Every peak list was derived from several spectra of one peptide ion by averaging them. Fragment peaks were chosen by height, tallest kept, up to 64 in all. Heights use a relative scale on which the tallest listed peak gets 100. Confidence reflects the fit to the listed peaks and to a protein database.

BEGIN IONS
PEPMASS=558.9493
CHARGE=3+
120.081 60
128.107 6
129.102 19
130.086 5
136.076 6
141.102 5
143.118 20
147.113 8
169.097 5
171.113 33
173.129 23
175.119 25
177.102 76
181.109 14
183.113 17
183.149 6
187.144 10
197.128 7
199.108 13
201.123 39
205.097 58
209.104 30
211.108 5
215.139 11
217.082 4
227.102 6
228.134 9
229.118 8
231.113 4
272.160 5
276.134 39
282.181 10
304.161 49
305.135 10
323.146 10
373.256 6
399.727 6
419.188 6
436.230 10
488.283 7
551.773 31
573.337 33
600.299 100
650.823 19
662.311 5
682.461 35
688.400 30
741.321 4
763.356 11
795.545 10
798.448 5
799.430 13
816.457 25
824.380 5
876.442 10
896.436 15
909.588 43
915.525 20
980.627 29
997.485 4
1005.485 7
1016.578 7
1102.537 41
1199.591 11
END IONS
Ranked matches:
  GFAVTPPELTKDDER (confidence 99%)
PTMs: none
Molecular formula: C73H115N19O26
Monoisotopic mass: 1673.8261 Da
Explained intensity: 62%
Cleavages seen: 12 of 14
Protein: 2,3-bisphosphoglycerate-dependent phosphoglycerate mutase (gpmA, P62707)
Order taken from the database: G1-F2, K11-D12
Fragment matches: 120.081: immonium F; 143.118: int. AV-CO; 171.113: int. AV; 173.129: int. VT-CO; 175.119: y1; 177.102: a2; 183.113: int. VT-H2O; 187.144: int. LT-CO; 197.128: int. LT-H2O; 199.108: int. TP; 201.123: int. VT; 205.097: b2; 215.139: int. LT; 227.102: int. PE; 272.160: int. AVT; 276.134: b3; 304.161: y2; 323.146: y5-NH3++; 419.188: y3; 551.773: y9++; 600.299: y10++; 650.823: y11++; 662.311: y5; 763.356: y6; 876.442: y7; 1005.485: y8; 1102.537: y9; 1199.591: y10

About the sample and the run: The biological material was derived from Escherichia coli. Fragmentation was carried out by HCD.